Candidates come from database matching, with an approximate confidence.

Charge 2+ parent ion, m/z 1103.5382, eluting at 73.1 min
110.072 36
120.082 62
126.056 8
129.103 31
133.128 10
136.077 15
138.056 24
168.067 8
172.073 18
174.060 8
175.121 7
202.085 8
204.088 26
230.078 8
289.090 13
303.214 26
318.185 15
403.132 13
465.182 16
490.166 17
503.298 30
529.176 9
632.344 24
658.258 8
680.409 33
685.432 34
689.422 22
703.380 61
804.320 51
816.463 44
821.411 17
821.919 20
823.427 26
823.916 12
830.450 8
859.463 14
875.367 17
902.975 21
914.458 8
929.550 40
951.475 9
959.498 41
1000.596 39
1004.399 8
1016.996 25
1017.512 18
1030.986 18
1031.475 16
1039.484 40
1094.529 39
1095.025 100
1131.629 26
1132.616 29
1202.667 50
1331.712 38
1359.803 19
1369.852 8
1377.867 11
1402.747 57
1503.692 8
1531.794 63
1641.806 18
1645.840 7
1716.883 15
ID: (ac)-MDNSGKEAEAMALLAEAERK
Match probability: 99%
Other candidates: -
Modified residues: acetylation on the N-terminus
Theoretical neutral mass: 2205.0406 Da
Precursor mass error: +9.6 ppm
Explained intensity: 58%
Bonds covered: 17 of 19
Source protein: Alpha-soluble NSF attachment protein (NAPA, P54920)
Organism: Homo sapiens
Observed mass: 2205.062 Da
Residues whose order the peaks leave open: A17-E18, R19-K20
Fragment ions:
303.214  y2 +RK
503.298  y4 +AE
632.344  y5 +E
703.380  y6 +A
816.463  y7 +L
929.550  y8 +L
1000.596  y9 +A
1131.629  y10 +M
1202.667  y11 +A
1331.712  y12 +E
1402.747  y13 +A
1531.794  y14 +E
830.450  y15++ +K
959.498  y18++ +NSG
1016.996  y19++ +D
174.060  b1 +(ac)-M
289.090  b2 +D
403.132  b3 +N
490.166  b4 +S
804.320  b7 +GKE
875.367  b8 +A
1004.399  b9 +E
1503.692  b14
129.103  y1-H2O
529.176  b5-H2O
658.258  b6-NH3
1094.529  precursor-H2O++
1095.025  precursor-NH3++
202.085  internal NS
230.078  internal DN

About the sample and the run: The biological source of the sample is Homo sapiens. Conditions of this sample: extract: whole proteome; method: triplex SILAC (light/medium/heavy), basic reversed-phase fractionation, Q Exactive; silac mix: light DMSO, medium lenalidomide 1 uM, heavy lenalidomide 10 uM; fraction: 21. Peptides were produced with trypsin as the protease. Fragmented using HCD.